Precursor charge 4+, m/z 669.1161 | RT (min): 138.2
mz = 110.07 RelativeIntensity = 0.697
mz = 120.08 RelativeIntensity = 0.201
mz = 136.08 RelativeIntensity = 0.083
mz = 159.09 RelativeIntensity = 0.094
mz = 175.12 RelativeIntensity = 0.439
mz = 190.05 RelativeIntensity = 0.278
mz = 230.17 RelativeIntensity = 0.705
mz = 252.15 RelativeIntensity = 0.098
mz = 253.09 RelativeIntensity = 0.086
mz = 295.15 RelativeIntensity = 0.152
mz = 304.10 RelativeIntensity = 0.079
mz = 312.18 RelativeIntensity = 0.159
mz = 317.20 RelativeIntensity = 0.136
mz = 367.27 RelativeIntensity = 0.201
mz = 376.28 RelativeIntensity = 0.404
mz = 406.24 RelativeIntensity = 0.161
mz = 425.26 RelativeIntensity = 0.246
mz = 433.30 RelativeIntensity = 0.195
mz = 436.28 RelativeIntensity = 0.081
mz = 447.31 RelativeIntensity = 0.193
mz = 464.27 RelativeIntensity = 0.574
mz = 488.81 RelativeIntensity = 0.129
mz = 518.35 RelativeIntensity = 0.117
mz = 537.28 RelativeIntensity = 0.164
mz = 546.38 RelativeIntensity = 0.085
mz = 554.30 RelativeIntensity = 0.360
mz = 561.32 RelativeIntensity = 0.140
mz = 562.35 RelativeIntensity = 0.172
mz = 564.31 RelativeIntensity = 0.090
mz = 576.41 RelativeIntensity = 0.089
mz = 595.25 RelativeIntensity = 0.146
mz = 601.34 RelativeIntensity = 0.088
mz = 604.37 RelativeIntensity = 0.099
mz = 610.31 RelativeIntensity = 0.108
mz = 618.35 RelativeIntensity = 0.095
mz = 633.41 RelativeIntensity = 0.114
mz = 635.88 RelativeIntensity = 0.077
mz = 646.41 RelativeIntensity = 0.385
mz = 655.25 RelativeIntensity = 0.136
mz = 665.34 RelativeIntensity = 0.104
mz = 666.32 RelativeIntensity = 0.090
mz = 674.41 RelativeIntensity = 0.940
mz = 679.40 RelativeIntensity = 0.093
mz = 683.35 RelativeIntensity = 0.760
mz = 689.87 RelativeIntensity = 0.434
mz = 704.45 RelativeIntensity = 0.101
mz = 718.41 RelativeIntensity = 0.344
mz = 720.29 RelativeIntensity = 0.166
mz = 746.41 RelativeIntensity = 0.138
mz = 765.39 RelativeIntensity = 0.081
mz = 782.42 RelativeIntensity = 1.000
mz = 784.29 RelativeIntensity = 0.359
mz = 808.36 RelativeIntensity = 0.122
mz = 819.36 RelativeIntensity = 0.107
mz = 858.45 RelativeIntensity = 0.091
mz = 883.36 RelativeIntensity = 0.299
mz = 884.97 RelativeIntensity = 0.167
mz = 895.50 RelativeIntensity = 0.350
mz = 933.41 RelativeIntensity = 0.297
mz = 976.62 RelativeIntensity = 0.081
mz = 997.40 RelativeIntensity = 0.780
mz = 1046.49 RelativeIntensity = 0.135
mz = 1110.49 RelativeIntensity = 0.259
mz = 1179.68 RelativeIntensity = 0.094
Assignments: 376.28: y1, 367.27: y2²⁺, 976.62: y5, 488.81: y5²⁺, 562.35: y6²⁺, 635.88: y7²⁺, 679.40: y8²⁺, 858.45: y11²⁺, 317.20: b1, 464.27: b2, 561.32: b3, 674.41: b4, 406.24: b5²⁺, 537.28: b7²⁺, 436.28: a2, 646.41: a4, 110.07: Imm-H, 120.08: Imm-F, 230.17: whole tag
Peptide candidates:
1. [+229.1629]-SFPLHFDENSFFAGDK[+229.1629]K[+229.1629], 0.99
Mods: a TMT 6/10/11-plex tag on the N-terminus, a TMT 6/10/11-plex tag on K16 and a TMT 6/10/11-plex tag on K17
Calculated mass: 2672.4207 Da
Mass error: +5.4 ppm
Intensity explained: 36%
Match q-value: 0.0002
Measured neutral mass: 2672.435 Da
Order not shown by the fragments: E8-N9, A13-D15

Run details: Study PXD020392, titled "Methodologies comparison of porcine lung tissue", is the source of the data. The sample derives from Sus scrofa domesticus. The proteins were cleaved with trypsin. Fragment spectra were generated by HCD and measured on Orbitrap Fusion Lumos.